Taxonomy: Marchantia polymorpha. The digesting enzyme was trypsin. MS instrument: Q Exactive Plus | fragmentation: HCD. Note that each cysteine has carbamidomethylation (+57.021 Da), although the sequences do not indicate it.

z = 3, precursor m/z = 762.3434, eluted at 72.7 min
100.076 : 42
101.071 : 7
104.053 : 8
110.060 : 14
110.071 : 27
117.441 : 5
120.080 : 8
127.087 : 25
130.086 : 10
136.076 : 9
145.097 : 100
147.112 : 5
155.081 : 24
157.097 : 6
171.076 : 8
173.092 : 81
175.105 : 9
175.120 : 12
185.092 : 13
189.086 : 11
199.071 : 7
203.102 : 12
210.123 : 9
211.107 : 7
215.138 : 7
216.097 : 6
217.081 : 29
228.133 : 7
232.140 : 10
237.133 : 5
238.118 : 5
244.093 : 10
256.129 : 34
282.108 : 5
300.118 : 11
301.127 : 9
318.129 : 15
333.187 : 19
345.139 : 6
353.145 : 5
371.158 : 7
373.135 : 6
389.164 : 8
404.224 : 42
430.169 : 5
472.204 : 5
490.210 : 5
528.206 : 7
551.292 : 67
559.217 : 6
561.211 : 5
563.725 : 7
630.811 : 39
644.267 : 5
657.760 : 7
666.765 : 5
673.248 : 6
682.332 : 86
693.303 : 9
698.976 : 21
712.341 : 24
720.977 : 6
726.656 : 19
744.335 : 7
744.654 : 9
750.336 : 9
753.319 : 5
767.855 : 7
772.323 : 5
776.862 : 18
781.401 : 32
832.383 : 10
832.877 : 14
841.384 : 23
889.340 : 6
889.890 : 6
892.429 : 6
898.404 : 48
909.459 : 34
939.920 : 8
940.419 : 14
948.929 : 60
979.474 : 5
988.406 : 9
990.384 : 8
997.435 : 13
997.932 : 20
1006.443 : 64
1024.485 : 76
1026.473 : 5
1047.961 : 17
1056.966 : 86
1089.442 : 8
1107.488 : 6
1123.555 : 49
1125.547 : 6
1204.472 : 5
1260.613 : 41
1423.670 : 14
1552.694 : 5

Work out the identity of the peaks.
[(175.120, "y1"), (232.140, "y2"), (333.187, "y3"), (404.224, "y4"), (551.292, "y5"), (682.332, "y6"), (781.401, "y7"), (909.459, "y8"), (1024.485, "y9"), (1123.555, "y10"), (1260.613, "y11"), (630.811, "y11++"), (1423.670, "y12"), (712.341, "y12++"), (776.862, "y13++"), (841.384, "y14++"), (898.404, "y15++"), (948.929, "y16++"), (1006.443, "y17++"), (1056.966, "y18++"), (1107.488, "y19++"), (173.092, "b2"), (389.164, "b4"), (490.210, "b5"), (892.429, "y8-NH3"), (767.855, "y13-H2O++"), (832.383, "y14-H2O++"), (832.877, "y14-NH3++"), (889.890, "y15-NH3++"), (939.920, "y16-H2O++"), (940.419, "y16-NH3++"), (997.435, "y17-H2O++"), (997.932, "y17-NH3++"), (1047.961, "y18-H2O++"), (155.081, "b2-H2O"), (256.129, "b3-H2O"), (371.158, "b4-H2O"), (472.204, "b5-H2O"), (145.097, "a2"), (185.092, "int. TT-H2O"), (189.086, "int. TD-CO"), (199.071, "int. TD-H2O"), (203.102, "int. TT"), (216.097, "int. TN"), (217.081, "int. TD"), (228.133, "int. QV"), (237.133, "int. HV"), (244.093, "int. NE"), (300.118, "int. TTD-H2O"), (301.127, "int. YH"), (318.129, "int. TTD"), (345.139, "int. TNE"), (373.135, "int. NEE"), (430.169, "int. EYH"), (559.217, "int. EEYH"), (101.071, "immonium Q"), (104.053, "immonium M"), (110.071, "immonium H"), (120.080, "immonium F"), (136.076, "immonium Y")]

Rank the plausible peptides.
* ATTDTNEEYHVDQVMFATGR - 99%

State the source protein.
Glutathione reductase (Mp_1g25390, A0AAF6AU61), residues 271 to 290 (shared; other genes: 1).

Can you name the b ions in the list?
b2, b4 and b5.

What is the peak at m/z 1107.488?
Peak at m/z 1107.488, assigned y19++: the last 19 residues (TTDTNEEYHVDQVMFATGR), charge 2+.

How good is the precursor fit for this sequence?
The error is +0.8 ppm relative to the theoretical m/z of 762.3428.